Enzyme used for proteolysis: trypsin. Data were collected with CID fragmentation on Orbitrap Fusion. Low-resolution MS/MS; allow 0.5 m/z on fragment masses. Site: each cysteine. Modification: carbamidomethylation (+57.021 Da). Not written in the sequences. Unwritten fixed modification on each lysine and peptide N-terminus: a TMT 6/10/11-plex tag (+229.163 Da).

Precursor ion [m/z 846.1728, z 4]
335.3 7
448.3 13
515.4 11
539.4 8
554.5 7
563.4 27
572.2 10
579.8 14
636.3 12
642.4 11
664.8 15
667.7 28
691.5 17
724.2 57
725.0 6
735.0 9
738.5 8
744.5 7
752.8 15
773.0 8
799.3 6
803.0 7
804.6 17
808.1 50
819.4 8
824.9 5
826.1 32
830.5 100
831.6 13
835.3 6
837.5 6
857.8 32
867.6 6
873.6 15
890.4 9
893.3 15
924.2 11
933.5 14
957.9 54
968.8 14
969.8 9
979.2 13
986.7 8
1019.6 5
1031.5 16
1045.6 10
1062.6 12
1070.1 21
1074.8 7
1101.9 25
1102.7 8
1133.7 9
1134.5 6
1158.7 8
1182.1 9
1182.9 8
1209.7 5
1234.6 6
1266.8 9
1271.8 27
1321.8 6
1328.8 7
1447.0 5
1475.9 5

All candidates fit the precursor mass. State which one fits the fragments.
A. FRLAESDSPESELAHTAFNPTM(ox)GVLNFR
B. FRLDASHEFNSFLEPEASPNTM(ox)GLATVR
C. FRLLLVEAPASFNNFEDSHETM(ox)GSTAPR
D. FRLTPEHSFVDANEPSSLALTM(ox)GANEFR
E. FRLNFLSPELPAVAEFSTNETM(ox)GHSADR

Candidate E. Matched b and y ions by option: 6 for A, 7 for B, 5 for C, 8 for D and 25 for E.

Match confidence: high
Fragment matches:
y4 448.3
y6 +GH 642.4
y8 +TM(ox) 890.4
y9 +E 1019.6
y10 +N 1133.7
y11 +T 1234.6
y12 +S 1321.8
y13^2 +F 735.0
y14^2 +E 799.3
y15^2 +A 835.3
y18^2 +PAV 968.8
b7^2 554.5
b9^2 +PE 667.7
b10 +L 1447.0
b10^2 724.2
b12^2 +PA 808.1
b13^2 +V 857.8
b14^2 +A 893.3
b15^2 +E 957.9
b17^2 +FS 1074.8
b24^3 979.2
b27^3 +SAD 1070.1
b2-H2O 515.4
y23^3 or y15-H2O^2 826.1
b16^2 or b26^3 1031.5
y10 13C 1134.5